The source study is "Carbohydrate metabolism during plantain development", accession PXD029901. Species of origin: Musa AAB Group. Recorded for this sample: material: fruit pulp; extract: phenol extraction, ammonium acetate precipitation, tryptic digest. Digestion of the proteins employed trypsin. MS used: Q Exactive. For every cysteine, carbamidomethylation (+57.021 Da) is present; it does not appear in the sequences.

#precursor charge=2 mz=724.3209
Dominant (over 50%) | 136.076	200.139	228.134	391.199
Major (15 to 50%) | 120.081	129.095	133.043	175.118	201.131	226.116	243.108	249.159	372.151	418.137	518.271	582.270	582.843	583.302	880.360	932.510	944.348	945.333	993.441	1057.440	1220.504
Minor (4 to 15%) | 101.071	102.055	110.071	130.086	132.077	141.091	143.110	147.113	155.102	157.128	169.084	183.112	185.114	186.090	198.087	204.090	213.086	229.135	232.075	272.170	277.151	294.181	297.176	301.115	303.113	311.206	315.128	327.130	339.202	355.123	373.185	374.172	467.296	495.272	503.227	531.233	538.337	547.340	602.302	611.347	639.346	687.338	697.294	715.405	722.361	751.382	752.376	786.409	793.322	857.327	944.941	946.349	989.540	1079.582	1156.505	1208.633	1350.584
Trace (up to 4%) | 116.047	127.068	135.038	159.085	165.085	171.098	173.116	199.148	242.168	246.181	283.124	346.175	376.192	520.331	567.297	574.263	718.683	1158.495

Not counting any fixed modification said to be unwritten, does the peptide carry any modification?
Yes, report oxidation on M10.

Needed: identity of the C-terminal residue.
Arginine [R].

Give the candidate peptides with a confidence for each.
NLYLSCDPYM(ox)R (confidence 99%)

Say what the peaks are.
133.043 -> Imm-C(cam) | 136.076 -> Imm-Y | 175.118 -> y1 | 200.139 -> a2 | 228.134 -> b2 | 229.135 -> b2 isotope | 373.185 -> b3-H2O | 374.172 -> b3-NH3 | 391.199 -> b3 | 518.271 -> y4-CH4SO | 582.270 -> y4 | 697.294 -> y5 | 793.322 -> y6-CH4SO | 857.327 -> y6 | 880.360 -> y7-CH4SO | 944.348 -> y7 | 993.441 -> y8-CH4SO | 1057.440 -> y8 | 1156.505 -> y9-CH4SO | 1220.504 -> y9

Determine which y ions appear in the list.
y1, y4, y5, y6, y7, y8 and y9.

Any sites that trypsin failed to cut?
None.